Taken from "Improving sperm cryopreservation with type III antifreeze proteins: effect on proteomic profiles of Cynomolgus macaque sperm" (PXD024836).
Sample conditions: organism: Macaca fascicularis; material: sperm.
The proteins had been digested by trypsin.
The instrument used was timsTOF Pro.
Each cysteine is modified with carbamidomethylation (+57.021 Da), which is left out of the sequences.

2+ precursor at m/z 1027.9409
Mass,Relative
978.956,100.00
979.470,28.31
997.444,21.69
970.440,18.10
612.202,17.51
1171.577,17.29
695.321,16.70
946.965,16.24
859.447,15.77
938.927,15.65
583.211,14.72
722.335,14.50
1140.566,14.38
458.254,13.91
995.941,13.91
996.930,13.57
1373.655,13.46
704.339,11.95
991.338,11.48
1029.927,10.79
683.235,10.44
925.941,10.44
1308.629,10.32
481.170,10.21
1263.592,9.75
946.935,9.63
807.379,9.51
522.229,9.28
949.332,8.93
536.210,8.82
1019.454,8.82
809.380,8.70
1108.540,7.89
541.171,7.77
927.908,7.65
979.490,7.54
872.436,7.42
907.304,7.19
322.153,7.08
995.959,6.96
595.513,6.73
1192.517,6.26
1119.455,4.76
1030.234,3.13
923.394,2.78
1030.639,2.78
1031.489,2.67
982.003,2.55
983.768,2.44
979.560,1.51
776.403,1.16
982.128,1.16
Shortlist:
- IAS(+79.97)EMAHEAVELTAAEM(+15.99)R - 0.55
Marked peaks: y2 322.153, y4 522.229, y7 807.379, y13(2+) 722.335, b4 481.170, b5 612.202, b6 683.235, b8 949.332, b10 1119.455, y8-CH4SO 872.436, y11-CH4SO 1171.577, b12-H3PO4 1263.592, parent-H3PO4(2+) 978.956, parent-CH4SO(2+) 995.941, parent-NH3(2+) 1019.454